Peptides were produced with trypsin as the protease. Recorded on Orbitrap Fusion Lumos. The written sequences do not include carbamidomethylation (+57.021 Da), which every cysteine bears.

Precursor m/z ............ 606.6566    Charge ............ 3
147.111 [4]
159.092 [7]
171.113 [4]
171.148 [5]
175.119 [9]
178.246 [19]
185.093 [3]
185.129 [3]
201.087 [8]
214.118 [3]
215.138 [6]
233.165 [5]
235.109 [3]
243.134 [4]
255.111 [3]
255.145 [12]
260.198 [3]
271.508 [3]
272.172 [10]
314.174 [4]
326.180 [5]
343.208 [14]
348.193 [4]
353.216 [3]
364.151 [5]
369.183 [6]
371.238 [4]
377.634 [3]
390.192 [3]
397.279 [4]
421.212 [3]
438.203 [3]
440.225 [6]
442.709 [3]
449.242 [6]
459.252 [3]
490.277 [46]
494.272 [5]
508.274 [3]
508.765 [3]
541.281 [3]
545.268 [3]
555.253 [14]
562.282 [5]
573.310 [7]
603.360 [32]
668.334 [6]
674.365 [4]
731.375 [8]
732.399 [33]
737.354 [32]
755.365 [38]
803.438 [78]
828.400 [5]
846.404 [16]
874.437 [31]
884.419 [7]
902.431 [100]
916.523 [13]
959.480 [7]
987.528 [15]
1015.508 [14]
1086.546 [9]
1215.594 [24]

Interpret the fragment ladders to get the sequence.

For precursor m/z 606.6566 and charge 3+: neutral mass 1816.948 Da.

From a start of water plus a proton (19.018), the y ions read from the C-terminal end:
y1 175.119: +156.101 = R
y2 272.172: +97.053 = P
y3 343.208: +71.036 = A
y4 490.277: +147.069 = F
y5 603.360: +113.083 = L/I
y6 732.399: +129.039 = E
y7 803.438: +71.039 = A
y8 916.523: +113.085 = L/I
What is left from the last y ion to MH+: 901.43 = a gap (residues unknown)

Start at 1.007 (a proton) and follow the b series from the N-terminus:
b ion 440.225: +439.218 = a gap (residues unknown)
b ion 555.253: +115.028 = D
b ion 668.334: +113.081 = L/I
b ion 755.365: +87.031 = S
b ion 902.431: +147.066 = F
b ion 1015.508: +113.077 = L/I
b ion 1086.546: +71.038 = A
b ion 1215.594: +129.048 = E

These singly charged ions give only part of the sequence: <439.218>DLSFLAELFAPR. Mass does not tell L from I, so L stands for either.

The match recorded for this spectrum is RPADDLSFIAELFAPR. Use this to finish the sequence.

439.218: RPAD, 439.218 by calculation
The peptide's calculated mass is 1816.947 Da.

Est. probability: 99%
Peak annotations: 175.119 = y1; 185.129 = int. IA; 201.087 = int. AE; 215.138 = int. EL-CO; 243.134 = int. EL; 255.145 = y2-NH3; 272.172 = y2; 326.180 = y3-NH3; 343.208 = y3; 348.193 = int. LSF; 369.183 = b7-H2O 2+; 440.225 = b4; 442.709 = b8-H2O 2+; 490.277 = y4; 555.253 = b5; 603.360 = y5; 668.334 = b6; 732.399 = y6; 737.354 = b7-H2O; 755.365 = b7; 803.438 = y7; 874.437 = a8; 884.419 = b8-H2O; 902.431 = b8; 916.523 = y8; 987.528 = a9; 1015.508 = b9; 1086.546 = b10; 1215.594 = b11
Another precursor seems to contribute: VVAEYIWIDGTGQNVR (3+, m/z 607.32): 562.282 = b5; 573.310 = y5; 731.375 = y7; 846.404 = y8